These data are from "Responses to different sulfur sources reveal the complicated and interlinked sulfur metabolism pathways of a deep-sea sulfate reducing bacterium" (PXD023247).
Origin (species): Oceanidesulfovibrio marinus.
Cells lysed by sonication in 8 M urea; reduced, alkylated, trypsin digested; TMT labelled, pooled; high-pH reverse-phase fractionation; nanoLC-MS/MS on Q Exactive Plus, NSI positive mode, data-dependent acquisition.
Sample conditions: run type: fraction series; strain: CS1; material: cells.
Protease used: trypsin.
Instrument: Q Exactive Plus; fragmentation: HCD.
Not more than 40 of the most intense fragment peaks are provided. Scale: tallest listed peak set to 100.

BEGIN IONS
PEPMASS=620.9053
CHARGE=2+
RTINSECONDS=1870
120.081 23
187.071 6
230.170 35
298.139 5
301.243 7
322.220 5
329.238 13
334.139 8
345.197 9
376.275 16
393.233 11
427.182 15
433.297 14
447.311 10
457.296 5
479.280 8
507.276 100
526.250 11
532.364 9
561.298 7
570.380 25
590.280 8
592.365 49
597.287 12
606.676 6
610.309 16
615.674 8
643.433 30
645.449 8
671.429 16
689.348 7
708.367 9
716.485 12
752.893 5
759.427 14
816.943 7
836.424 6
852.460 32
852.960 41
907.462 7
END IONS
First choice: [+229.1629]-VQLTPPK[+229.1629]
How sure: 0.90
Formula: C52[13C]8H103N11[15N]2O14
Theoretical neutral mass: 1239.7957 Da
Precursor error: +0.3 ppm
Explained intensity: 23%
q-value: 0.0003
From protein: Diaminopimelate epimerase (dapF, A0A6P1ZCQ3)
Residues: 114-120
Residues whose order the peaks leave open: none
Ions assigned: 376.275 [y1], 329.238 [b1], 457.296 [b2], 570.380 [b3], 671.429 [b4], 301.243 [a1], 643.433 [a4], 230.170 [intact tag]